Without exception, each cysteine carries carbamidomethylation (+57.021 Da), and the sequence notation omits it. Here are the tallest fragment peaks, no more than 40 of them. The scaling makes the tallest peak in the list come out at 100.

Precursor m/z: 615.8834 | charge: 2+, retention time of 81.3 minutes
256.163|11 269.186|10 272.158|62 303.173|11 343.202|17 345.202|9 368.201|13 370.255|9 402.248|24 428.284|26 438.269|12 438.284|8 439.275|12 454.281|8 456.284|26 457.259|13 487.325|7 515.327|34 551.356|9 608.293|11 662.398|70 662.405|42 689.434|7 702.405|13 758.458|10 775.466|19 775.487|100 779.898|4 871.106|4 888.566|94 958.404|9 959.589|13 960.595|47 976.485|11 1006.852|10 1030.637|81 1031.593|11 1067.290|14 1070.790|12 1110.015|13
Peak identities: 303.17 y2+ +QR; 402.25 y3+ +V; 515.33 y4+ +L; 662.40 y5+ +F; 775.49 y6+ +L; 888.57 y7+ +I; 959.59 y8+ +A; 1030.64 y9+ +A; 272.16 b3+ +SLA; 343.20 b4+ +A; 456.28 b5+ +I; 758.46 y6-NH3+; 438.27 b5-H2O+; 551.36 b6-H2O+; 428.28 a5+; 487.33 int ILFL
Call: SLAAILFLVQR (99%)
Mods: none
Theoretical neutral mass: 1229.7496 Da
Matched intensity: 65%
Bonds covered: 8 of 10
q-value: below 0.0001

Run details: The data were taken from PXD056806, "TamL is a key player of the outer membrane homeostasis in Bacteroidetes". Sample organism: Flavobacterium johnsoniae. Conditions of this sample: medium: CYE medium. Proteolysis: trypsin. MS used: timsTOF Pro.